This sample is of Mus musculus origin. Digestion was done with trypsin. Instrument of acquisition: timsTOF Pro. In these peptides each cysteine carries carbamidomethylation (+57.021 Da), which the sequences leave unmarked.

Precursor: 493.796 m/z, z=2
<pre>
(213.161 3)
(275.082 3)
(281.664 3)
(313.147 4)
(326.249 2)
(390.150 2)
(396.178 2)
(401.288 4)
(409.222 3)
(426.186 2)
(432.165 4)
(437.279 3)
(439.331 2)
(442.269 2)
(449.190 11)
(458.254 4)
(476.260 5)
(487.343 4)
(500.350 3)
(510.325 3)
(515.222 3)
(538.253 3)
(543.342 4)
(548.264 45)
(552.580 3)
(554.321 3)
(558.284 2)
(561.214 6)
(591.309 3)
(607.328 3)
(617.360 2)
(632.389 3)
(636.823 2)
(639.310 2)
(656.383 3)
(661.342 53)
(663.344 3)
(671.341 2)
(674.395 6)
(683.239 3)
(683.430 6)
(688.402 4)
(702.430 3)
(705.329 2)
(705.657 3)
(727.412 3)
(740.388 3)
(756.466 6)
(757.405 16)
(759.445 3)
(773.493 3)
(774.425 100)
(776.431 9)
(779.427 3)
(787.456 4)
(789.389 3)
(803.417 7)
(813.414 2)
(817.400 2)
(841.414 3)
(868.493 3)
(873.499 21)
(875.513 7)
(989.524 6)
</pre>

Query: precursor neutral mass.
Computed: 985.577 Da. Method: (m/z − 1.00728) × 2.

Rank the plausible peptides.
IVLLVCNR, 99%

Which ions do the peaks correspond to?
449.190 is y3 +CNR; 548.264 is y4 +V; 661.342 is y5 +L; 774.425 is y6 +L; 873.499 is y7 +V; 213.161 is b2 +IV; 326.249 is b3 +L; 439.331 is b4 +L; 432.165 is y3-NH3; 757.405 is y6-NH3; 275.082 is CN internal

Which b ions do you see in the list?
b2, b3 and b4.

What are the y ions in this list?
y3, y4, y5, y6 and y7.